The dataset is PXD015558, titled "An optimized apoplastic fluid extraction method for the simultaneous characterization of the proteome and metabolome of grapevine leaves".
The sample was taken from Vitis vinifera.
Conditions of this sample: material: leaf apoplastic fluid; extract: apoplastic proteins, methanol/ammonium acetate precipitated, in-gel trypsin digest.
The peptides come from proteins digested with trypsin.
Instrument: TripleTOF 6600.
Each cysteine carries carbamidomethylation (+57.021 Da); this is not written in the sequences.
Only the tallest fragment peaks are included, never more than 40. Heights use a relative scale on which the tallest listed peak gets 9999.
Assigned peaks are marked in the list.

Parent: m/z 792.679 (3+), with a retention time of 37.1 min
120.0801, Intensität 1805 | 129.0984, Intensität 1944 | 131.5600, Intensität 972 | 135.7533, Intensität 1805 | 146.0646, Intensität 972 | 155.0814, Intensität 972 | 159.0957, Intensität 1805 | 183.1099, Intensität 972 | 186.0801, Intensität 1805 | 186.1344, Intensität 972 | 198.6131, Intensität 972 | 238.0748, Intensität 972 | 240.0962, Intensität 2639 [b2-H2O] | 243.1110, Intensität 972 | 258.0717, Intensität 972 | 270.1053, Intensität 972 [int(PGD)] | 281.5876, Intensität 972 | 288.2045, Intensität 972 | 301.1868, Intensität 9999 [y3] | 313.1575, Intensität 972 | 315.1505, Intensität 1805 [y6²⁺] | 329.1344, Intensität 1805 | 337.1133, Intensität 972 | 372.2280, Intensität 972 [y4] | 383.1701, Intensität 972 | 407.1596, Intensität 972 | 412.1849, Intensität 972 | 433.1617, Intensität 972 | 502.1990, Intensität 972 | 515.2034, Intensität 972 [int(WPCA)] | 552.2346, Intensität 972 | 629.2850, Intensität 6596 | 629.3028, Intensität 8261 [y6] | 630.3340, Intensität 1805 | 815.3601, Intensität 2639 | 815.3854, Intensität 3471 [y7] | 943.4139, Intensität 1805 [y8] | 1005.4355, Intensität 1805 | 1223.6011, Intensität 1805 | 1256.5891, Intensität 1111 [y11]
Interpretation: EQGNPGDYCVANQQWPCAPGK
Assignment confidence: very likely, 90%
Formula: C100H146N30O34S2
Calculated mass: 2375.0059 Da
Explained intensity: 42%
Bonds covered: 6 of 20